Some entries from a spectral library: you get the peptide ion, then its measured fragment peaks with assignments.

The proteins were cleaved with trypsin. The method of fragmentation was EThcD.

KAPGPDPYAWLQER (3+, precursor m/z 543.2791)
x 178.314; height 39 | x 178.322; height 40
x 314.218; height 36; label c(3) | x 315.166; height 42
x 358.172; height 34 | x 366.195; height 25; label y(5)^2
x 428.250; height 51 | x 432.220; height 45; label y(3)
x 468.293; height 69; label c(5) | x 486.231; height 50
x 499.287; height 33 | x 529.284; height 31; label z(4)
x 533.946; height 26 | x 545.304; height 55; label y(4)
x 586.294; height 44 | x 598.808; height 40; label b(11)^2
x 657.331; height 71 | x 680.372; height 33; label c(7)
x 715.361; height 32; label z(5) | x 731.382; height 54; label y(5)
x 770.415; height 43 | x 784.908; height 50
x 826.503; height 29 | x 843.435; height 70; label c(8)
x 897.446; height 21; label b(9) | x 914.473; height 34; label c(9)
x 923.568; height 22 | x 949.463; height 33; label z(7)
x 957.542; height 29 | x 1056.540; height 23
x 1070.614; height 26 | x 1085.579; height 41
x 1086.621; height 24 | x 1087.628; height 75
x 1100.551; height 99; label c(10) | x 1161.543; height 51; label z(9)
x 1213.635; height 41; label c(11) | x 1315.616; height 48; label z(11)
x 1341.692; height 30; label c(12) | x 1470.733; height 100; label c(13)
Assignment confidence: secure, 99%